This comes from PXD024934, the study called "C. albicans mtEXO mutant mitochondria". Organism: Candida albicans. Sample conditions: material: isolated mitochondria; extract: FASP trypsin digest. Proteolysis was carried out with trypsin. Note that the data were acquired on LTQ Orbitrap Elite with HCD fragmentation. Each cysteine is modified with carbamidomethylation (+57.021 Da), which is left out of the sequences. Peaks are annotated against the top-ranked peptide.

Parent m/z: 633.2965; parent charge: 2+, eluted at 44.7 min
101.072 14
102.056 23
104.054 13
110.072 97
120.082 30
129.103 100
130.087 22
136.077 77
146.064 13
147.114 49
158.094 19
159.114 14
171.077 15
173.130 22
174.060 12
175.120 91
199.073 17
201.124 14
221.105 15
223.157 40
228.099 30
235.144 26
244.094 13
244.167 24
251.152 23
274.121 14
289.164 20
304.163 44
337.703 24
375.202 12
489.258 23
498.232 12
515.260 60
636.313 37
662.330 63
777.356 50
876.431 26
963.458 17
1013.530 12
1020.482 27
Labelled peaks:
175.12: y1 +R
289.16: y2 +N
515.26: y4 +PE
662.33: y5 +F
777.36: y6 +D
876.43: y7 +V
963.46: y8 +S
1020.48: y9 +G
158.09: y1-NH3
498.23: y4-NH3
228.10: b3-H2O
102.06: imm(E)
120.08: imm(F)
Sequence: GSTGSVDFPENR
Confidence in the match: near certain
Share of listed intensity explained: 37%
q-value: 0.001
Measured neutral mass: 1264.578 Da
Order not fixed by the main ion series: G1-T3, P9-E10